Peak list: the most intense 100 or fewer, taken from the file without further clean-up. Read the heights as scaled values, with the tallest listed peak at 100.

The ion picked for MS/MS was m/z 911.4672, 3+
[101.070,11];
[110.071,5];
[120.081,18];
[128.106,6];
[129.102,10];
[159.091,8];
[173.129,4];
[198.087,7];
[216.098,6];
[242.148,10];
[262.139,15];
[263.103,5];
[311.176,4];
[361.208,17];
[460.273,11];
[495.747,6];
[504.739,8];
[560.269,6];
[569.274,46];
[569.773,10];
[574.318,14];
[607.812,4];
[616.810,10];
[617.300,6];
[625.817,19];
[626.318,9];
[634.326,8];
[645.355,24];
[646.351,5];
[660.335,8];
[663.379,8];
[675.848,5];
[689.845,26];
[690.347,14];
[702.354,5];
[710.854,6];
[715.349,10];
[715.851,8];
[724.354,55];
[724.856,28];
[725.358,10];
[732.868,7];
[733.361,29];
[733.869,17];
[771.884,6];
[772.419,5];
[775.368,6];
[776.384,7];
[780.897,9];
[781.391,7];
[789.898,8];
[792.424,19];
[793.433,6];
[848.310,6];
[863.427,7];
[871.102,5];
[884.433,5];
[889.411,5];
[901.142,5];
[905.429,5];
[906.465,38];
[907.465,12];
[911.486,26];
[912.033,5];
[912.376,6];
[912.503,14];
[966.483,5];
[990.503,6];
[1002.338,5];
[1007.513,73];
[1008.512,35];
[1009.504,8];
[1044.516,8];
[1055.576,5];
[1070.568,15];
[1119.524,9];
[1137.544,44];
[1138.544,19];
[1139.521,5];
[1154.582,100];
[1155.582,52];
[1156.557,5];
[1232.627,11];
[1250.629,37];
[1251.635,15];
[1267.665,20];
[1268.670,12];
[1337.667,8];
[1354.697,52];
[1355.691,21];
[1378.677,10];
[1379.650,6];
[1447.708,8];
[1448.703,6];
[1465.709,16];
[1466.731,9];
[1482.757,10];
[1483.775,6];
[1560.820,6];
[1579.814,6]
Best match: (+42.01)-LKHELTDEELQSLFTNFANVVDK, probability 0.99
Modifications: acetylation on the N-terminus
Elemental formula: C122H190N30O41
Monoisotopic mass: 2731.3705 Da
Intensity explained: 79%
Bond coverage: 15 of 22
Order not fixed by the main ion series: L1-H3, E4-L5, T6-E9, D22-K23
Peak labels: 101.070 -> immonium Q, 110.071 -> immonium H, 120.081 -> immonium F, 128.106 -> a1, 129.102 -> y1-18, 198.087 -> int(QS-18), 216.098 -> int(QS), 242.148 -> int(LQ), 262.139 -> y2, 361.208 -> y3, 460.273 -> y4, 495.747 -> b8-18(2+), 560.269 -> b9-18(2+), 569.274 -> b9(2+), 569.773 -> b9(2+) iso1, 574.318 -> y5, 616.810 -> b10-18(2+), 617.300 -> b10-17(2+), 625.817 -> b10(2+), 626.318 -> b10(2+) iso1, 645.355 -> y6, 646.351 -> b5-17, 663.379 -> b5, 689.845 -> b11(2+), 690.347 -> b11(2+) iso1, 724.354 -> b12-18(2+), 724.856 -> b12-18(2+) iso1, 725.358 -> b12-18(2+) iso2, 733.361 -> b12(2+), 733.869 -> b12(2+) iso1, 780.897 -> b13-18(2+), 789.898 -> b13(2+), 792.424 -> y7, 793.433 -> y7 iso1, 906.465 -> y8, 907.465 -> y8 iso1, 1007.513 -> y9, 1008.512 -> y9 iso1, 1044.516 -> b17(2+), 1119.524 -> b9-18, 1137.544 -> b9, 1138.544 -> b9 iso1, 1154.582 -> y10, 1155.582 -> y10 iso1, 1156.557 -> y20(2+), 1250.629 -> b10, 1251.635 -> b10 iso1, 1267.665 -> y11, 1268.670 -> y11 iso1, 1337.667 -> y12-17, 1354.697 -> y12, 1355.691 -> y12 iso1, 1378.677 -> b11, 1447.708 -> b12-18, 1448.703 -> b12-18 iso1, 1465.709 -> b12, 1482.757 -> y13

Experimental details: Biological source: Homo sapiens. Proteins were digested with trypsin. Fragmentation mode: HCD.